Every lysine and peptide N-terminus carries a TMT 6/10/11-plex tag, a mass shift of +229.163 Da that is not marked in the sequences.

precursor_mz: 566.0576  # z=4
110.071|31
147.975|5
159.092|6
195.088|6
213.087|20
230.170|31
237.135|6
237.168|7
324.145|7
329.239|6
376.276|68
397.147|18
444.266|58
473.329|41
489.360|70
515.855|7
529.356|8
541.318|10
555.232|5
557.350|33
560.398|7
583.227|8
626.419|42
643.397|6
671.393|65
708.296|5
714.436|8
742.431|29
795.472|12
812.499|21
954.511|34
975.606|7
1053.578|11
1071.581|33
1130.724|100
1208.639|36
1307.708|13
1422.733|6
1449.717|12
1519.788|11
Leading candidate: VDINAPDVHGSDWHLK
How sure: firm
PTMs: only the fixed ones; Calculated mass: 2260.2006 Da; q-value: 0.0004; Protein: AHNAK nucleoprotein (AHNAK, A0A8C0MJ24); Protein positions: 2744-2759; Residues the ladder does not order: G10-D12
Peak labels: imm. H = 110.07, imm. W = 159.09, int HG = 195.09, int PD = 213.09, whole tag = 230.17, int VH = 237.14, int WH = 324.15, b1 = 329.24, y1 = 376.28, int HGSD = 397.15, b2 = 444.27, y2 = 489.36, a3 = 529.36, b3 = 557.35, y3 = 626.42, a4 = 643.40, b4 = 671.39, a5 = 714.44, b5 = 742.43, y4-17 = 795.47, y4 = 812.50, b7 = 954.51, b8 = 1053.58, y7 = 1071.58, y8 = 1208.64, y9 = 1307.71, y10 = 1422.73, b12 = 1449.72, y11 = 1519.79

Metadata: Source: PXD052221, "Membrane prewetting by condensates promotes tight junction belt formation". The biological material was derived from Canis lupus familiaris. Sample details: strain: MDCK-II. Digested with trypsin. Recorded on Orbitrap Fusion Lumos.